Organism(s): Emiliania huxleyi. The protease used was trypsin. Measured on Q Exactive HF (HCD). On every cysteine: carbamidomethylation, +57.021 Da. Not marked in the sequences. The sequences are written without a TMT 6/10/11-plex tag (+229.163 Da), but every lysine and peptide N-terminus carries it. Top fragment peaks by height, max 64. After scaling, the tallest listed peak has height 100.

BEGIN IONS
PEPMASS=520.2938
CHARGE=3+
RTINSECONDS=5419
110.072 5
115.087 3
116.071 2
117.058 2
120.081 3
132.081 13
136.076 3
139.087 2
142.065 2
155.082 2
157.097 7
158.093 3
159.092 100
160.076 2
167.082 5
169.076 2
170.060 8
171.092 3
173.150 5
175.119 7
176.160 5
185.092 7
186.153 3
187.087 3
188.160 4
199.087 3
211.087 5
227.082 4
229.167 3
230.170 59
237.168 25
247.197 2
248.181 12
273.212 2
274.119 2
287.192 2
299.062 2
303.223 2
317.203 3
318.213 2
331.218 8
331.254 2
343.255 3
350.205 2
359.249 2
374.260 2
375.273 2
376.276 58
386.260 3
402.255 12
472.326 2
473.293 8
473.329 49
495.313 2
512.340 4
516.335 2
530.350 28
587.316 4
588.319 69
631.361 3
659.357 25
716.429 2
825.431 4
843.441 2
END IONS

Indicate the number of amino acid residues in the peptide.
The peptide has 11 residues.

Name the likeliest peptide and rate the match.
TAADAPSWGPK - 99%

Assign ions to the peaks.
{"y1": 376.276, "y2": 473.329, "y2^2": 237.168, "y3": 530.350, "y4": 716.429, "b1": 331.218, "b2": 402.255, "b3": 473.293, "b4": 588.319, "b5": 659.357, "b7": 843.441, "y1-NH3": 359.249, "y3-H2O": 512.340, "y4-NH3^2": 350.205, "b7-H2O": 825.431, "a1": 303.223, "a2": 374.260, "a5": 631.361, "internal GP": 155.082, "internal PS-CO": 157.097, "internal PS-H2O": 167.082, "internal PS": 185.092, "internal SW": 274.119, "immonium W": 159.092, "cleaved tag": 230.170}

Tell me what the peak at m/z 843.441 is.
m/z: 843.441 | Ion: b7 | Description: the first 7 residues (TAADAPS), charge 1+

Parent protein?
Uncharacterized protein (EHUX00137_LOCUS36643, A0A7S3WVM5), residues 47 to 57 (shared; other genes: 1).

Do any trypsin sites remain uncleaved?
No.

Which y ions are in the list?
y1, y2, y3 and y4.